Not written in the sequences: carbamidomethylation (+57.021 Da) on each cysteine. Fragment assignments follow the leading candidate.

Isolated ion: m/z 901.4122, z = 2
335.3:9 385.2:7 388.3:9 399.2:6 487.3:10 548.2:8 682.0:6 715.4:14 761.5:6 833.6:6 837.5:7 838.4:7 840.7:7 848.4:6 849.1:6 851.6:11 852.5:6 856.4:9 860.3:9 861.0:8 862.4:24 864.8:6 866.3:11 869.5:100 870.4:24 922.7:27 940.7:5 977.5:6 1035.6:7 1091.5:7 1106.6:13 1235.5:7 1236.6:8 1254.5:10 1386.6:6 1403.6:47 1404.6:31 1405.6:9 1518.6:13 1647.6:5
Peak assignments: 385.2: y3, 399.2: b3, 548.2: y4, 761.5: y6, 862.4: y7, 977.5: y8, 1106.6: y9, 1235.5: y10, 1236.6: b11-H2O, 1254.5: b11, 1386.6: y12-NH3, 1403.6: y12, 1404.6: y12 iso1, 1518.6: y13 or b13
Best hit: K(+8.01)M(+15.99)DPAEEDTNVYTEK(+8.01) 99%
Modifications: a heavy SILAC label on K1, oxidation on M2 and a heavy SILAC label on K15
Mass error: +2.2 ppm
Intensity explained: 37%
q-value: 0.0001
Organism: Homo sapiens
Measured neutral mass: 1800.810 Da
Residues whose order the peaks leave open: K1-D3, P4-A5, N10-V11, T13-K15

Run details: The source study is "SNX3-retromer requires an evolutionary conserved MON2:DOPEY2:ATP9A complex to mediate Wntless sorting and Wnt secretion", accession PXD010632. The material is from Homo sapiens. Experimental condition: strain: RPE-1; material: cell lysate; extract: GFP nanotrap immunoprecipitation; silac channels: GFP (light), GFP-SNX3 (medium), GFP-SNX12 (heavy). The digest was prepared with trypsin. Spectra were recorded on LTQ Orbitrap Velos using CID fragmentation. Fragment masses are of low resolution, good to about 0.5 m/z.